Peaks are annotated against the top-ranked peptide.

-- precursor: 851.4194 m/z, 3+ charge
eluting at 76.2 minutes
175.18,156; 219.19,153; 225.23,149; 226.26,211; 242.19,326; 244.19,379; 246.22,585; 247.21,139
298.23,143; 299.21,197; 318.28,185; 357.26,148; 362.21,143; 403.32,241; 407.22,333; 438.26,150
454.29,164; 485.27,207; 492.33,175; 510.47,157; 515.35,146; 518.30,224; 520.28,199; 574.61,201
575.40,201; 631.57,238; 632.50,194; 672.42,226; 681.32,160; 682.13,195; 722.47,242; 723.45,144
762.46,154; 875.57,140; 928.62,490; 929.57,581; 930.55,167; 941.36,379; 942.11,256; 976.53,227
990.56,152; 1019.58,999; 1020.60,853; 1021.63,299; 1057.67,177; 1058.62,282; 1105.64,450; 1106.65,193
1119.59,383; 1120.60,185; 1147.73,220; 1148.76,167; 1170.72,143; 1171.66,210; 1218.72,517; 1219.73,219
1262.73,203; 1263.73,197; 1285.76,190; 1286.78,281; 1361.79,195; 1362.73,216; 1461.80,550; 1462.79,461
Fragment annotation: y1 +R (175.18); y2 +A (246.22); y5 +TID (575.40); y6 +F (722.47); y9 +PAE (1019.58); y9²⁺ (510.47); y10 +K (1147.73); y10²⁺ (574.61); y11 +D (1262.73); y12 +V (1361.79); y12²⁺ (681.32); y17²⁺ (941.36); b2 +AF (219.19); b7 (672.42); a6 (515.35); y6+i (723.45); y10+i (1148.76); y11+i (1263.73)
Likeliest peptide: AFGPGLEPTGC(+47.98)IVDKPAEFTIDAR
Match confidence: 35%
Close rivals: something else - 65%
Measured neutral mass: 2551.236 Da

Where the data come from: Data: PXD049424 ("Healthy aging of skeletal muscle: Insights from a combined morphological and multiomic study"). The origin of the sample is Homo sapiens. Sample details: material: skeletal muscle biopsy; clinical group: healthy (no neuromuscular disorder); extract: whole tissue protein lysate, tryptic digest. Protease: trypsin. Mass spectrometer Orbitrap Fusion Lumos, fragmentation HCD. The fragment scans are low resolution (about ±0.5 m/z).